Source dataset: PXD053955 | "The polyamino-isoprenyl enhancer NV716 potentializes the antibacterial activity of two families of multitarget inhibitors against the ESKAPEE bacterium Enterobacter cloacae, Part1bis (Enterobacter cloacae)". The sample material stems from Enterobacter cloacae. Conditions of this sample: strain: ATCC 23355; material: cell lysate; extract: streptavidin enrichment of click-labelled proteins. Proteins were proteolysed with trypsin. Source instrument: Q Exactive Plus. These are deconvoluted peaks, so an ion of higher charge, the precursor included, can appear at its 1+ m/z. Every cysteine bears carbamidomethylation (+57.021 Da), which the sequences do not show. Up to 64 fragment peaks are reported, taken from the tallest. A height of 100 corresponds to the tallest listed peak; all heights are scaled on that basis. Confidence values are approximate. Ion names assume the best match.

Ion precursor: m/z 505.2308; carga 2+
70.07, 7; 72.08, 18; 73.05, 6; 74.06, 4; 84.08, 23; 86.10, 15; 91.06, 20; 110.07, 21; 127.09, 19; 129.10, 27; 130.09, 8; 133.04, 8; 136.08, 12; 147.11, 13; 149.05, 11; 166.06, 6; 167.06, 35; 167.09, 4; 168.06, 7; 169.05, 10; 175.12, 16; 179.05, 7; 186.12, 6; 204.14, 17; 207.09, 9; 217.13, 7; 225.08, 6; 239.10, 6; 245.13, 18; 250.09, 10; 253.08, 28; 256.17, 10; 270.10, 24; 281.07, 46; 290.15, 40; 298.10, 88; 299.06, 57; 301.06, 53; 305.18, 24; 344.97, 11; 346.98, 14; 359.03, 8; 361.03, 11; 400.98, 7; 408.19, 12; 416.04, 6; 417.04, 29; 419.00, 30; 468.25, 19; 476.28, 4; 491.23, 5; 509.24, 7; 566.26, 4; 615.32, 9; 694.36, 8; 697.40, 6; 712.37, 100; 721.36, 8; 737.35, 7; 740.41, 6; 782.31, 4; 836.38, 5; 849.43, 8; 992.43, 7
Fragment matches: 712.37 y6, 298.10 b2, 129.10 y1-H2O, 270.10 a2, 305.18 y3, 84.08 imm. K-NH3, 110.07 imm. H, 468.25 y4, 204.14 y2, 147.11 y1, 136.08 imm. Y, 408.19 internal PFY, 615.32 y5, 694.36 y6-H2O, 849.43 y7, 130.09 y1-NH3, 133.04 a1, 70.07 imm. P, 509.24 internal PFYT, 186.12 y2-H2O, 74.06 imm. T
ID: CHPFYTGK
ID confidence: 0.99
Mods: only the fixed ones; Formula: C46H64N12O12S; Theoretical neutral mass: 1008.4487 Da; Cleavages seen: 7 of 7; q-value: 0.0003